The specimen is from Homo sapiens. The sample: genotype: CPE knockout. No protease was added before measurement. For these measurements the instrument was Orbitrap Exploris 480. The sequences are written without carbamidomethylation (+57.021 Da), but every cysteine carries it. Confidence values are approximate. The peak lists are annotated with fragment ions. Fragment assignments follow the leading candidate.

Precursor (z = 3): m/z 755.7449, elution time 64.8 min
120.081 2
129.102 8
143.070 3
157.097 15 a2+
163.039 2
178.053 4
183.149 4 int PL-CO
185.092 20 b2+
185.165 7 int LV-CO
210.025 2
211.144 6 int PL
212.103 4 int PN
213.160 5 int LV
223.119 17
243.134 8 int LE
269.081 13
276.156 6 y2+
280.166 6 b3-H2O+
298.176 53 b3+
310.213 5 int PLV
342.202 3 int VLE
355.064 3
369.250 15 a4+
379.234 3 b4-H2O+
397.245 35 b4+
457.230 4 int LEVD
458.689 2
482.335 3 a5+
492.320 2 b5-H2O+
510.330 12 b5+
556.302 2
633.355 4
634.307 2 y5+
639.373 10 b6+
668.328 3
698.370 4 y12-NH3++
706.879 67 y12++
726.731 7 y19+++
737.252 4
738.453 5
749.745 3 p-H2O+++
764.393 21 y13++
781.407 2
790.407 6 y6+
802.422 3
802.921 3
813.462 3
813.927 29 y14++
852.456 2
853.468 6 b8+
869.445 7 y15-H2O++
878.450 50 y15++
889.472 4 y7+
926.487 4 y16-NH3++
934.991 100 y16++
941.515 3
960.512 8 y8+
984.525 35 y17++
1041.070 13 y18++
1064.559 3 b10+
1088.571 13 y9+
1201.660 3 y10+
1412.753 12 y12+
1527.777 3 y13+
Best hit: SPLVLEVDPNIQAVRTQEKE [0.99]
Mods: none | Formula: C98H165N27O34 | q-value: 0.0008 | Source protein: Keratin, type II cytoskeletal 8 (KRT8, P05787) | Taxon: Homo sapiens | Measured neutral mass: 2264.213 Da | Residues whose order the peaks leave open: P9-N10, T16-E18, K19-E20